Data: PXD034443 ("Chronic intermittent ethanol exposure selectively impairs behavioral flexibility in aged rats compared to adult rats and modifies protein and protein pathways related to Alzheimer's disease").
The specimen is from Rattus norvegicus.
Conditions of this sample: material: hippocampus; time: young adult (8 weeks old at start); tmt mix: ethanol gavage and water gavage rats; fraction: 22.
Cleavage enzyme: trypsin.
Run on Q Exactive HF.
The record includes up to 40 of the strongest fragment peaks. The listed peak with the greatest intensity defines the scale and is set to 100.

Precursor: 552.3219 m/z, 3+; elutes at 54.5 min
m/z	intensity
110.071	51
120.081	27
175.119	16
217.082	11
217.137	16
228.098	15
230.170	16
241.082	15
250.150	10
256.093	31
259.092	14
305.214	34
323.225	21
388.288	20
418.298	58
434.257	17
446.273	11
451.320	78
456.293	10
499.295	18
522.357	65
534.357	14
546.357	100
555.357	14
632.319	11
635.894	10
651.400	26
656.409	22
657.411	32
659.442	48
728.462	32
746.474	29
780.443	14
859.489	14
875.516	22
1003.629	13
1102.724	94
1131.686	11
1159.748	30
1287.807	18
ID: (tmtpro)-LQLSEEEAK(tmtpro)
Posterior probability: 0.99
Mods: a TMTpro tag on the N-terminus and a TMTpro tag on K9; Calculated monoisotopic mass: 1653.9434 Da; Cleavages seen: 8 of 8; From protein: Unconventional myosin-Va (Myo5a, Q9QYF3); Protein positions: 971-979; Taxon: Rattus norvegicus; Measured neutral mass: 1653.944 Da; Order not shown by the fragments: none
Fragment annotation: 217.082 SE internal, 241.082 EE-H2O internal, 259.092 EE internal, 305.214 tag ion, 418.298 b1, 451.320 y1, 522.357 y2, 546.357 b2, 651.400 y3, 659.442 b3, 728.462 b4-H2O, 746.474 b4, 780.443 y4, 875.516 b5